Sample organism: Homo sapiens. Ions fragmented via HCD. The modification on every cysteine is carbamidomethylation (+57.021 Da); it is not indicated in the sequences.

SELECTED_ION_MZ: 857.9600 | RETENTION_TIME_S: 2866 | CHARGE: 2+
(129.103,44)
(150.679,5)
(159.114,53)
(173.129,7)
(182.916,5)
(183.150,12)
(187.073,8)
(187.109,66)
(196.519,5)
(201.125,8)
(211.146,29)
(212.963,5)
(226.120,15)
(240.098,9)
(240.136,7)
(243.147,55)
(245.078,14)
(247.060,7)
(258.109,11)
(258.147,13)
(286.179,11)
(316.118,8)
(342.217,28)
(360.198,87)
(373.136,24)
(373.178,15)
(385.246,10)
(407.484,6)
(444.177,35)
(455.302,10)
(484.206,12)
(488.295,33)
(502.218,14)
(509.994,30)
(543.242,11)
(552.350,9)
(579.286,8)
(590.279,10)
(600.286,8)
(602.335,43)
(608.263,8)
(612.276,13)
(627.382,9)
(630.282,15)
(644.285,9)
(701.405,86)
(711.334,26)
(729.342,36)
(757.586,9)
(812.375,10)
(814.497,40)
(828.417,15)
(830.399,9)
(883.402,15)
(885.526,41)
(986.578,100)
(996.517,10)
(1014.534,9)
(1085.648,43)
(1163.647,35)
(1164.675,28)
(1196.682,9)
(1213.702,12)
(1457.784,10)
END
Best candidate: SVADEQVTAIVNKPLM (99%)
Formula: C74H127N19O25S | Calculated mass: 1713.8971 Da | Precursor mass error: +4.9 ppm | Backbone bonds with an ion: 12 of 15 | Protein: Junctophilin-1 (JPH1, Q9HDC5) | Species: Homo sapiens | Stretches of unproven order: S1-V2, P14-M16
Assigned peaks: 159.114 is a2; 173.129 is internal-VT-CO; 183.150 is internal-PL-CO; 187.073 is internal-AD; 187.109 is b2; 201.125 is internal-VT; 211.146 is internal-PL; 240.098 is internal-EQ-H2O; 240.136 is b3-H2O; 243.147 is internal-NK; 245.078 is internal-DE; 258.109 is internal-EQ; 258.147 is b3; 286.179 is internal-TAI; 316.118 is internal-ADE; 342.217 is internal-VNK; 360.198 is y3; 373.136 is internal-DEQ; 373.178 is b4; 385.246 is internal-VTAI; 444.177 is internal-ADEQ; 455.302 is internal-IVNK; 484.206 is b5-H2O; 488.295 is y4; 502.218 is b5; 602.335 is y5; 612.276 is b6-H2O; 630.282 is b6; 701.405 is y6; 711.334 is b7-H2O; 729.342 is b7; 812.375 is b8-H2O; 814.497 is y7; 830.399 is b8; 883.402 is b9-H2O; 885.526 is y8; 986.578 is y9; 996.517 is b10-H2O; 1014.534 is b10; 1085.648 is y10; 1196.682 is y11-NH3; 1213.702 is y11; 1457.784 is y13